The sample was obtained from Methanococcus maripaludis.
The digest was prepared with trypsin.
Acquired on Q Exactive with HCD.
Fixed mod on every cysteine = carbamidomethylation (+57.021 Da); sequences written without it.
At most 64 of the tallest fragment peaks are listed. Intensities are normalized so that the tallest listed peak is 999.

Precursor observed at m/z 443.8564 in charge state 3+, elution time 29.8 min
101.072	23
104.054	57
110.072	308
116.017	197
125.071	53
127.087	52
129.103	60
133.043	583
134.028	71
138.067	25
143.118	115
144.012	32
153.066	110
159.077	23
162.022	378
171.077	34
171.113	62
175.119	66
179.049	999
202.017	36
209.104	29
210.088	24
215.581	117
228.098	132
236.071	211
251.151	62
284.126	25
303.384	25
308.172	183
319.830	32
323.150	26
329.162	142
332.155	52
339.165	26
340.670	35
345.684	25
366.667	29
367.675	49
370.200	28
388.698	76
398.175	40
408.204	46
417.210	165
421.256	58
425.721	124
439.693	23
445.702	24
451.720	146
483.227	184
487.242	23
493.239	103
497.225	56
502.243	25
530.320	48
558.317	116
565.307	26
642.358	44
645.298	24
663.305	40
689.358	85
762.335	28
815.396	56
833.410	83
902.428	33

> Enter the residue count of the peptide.
The peptide is 12 residues long.

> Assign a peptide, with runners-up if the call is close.
VAHIHMSGCTGC
Conf.: 99%
Competing matches: none found

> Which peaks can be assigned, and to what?
imm M = 104.054, imm H = 110.072, imm C(cam) = 133.043, a2 = 143.118, int TG = 159.077, b2 = 171.113, y1 = 179.049, int AH = 209.104, y2 = 236.071, int HI = 251.151, b3 = 308.172, b7(2+) = 388.698, b8-18(2+) = 408.204, b8(2+) = 417.210, b4 = 421.256, b9(2+) = 497.225, a5 = 530.320, b5 = 558.317, b6 = 689.358, b8-18 = 815.396, b8 = 833.410

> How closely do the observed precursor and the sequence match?
m/z calculated: 443.8547. Resulting error: +3.7 ppm.